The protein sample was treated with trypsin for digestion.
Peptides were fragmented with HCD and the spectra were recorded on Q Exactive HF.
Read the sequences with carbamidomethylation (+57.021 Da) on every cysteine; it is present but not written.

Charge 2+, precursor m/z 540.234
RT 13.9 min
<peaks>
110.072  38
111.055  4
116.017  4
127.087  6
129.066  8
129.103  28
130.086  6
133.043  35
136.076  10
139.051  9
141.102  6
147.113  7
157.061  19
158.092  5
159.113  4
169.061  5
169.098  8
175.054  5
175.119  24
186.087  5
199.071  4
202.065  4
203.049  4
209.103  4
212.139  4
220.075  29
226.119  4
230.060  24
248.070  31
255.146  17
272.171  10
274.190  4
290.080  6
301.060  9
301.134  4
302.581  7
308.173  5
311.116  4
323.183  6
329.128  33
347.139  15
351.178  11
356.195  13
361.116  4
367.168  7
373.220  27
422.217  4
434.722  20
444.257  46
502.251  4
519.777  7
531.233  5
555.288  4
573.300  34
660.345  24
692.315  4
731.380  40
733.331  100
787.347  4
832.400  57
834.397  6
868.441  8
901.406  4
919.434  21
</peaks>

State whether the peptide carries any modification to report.
Modifications to report: none.

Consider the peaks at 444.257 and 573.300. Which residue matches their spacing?
The two peaks differ by 129.043; this matches glutamate (E), residue mass 129.043.

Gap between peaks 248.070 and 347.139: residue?
The match is valine (V): gap 99.069, residue mass 99.068.

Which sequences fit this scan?
CSVCEAPTR (prob. 0.98)

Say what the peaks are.
175.12: y1; 373.22: y3; 444.26: y4; 573.30: y5; 733.33: y6; 367.17: y6++; 832.40: y7; 919.43: y8; 248.07: b2; 347.14: b3; 158.09: y1-NH3; 356.20: y3-NH3; 555.29: y5-H2O; 230.06: b2-H2O; 329.13: b3-H2O; 133.04: a1; 220.08: a2; 531.23: precursor-H2O++; 141.10: int. AP-CO; 169.10: int. AP; 290.08: int. CE; 361.12: int. CEA

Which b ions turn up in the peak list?
b2 and b3.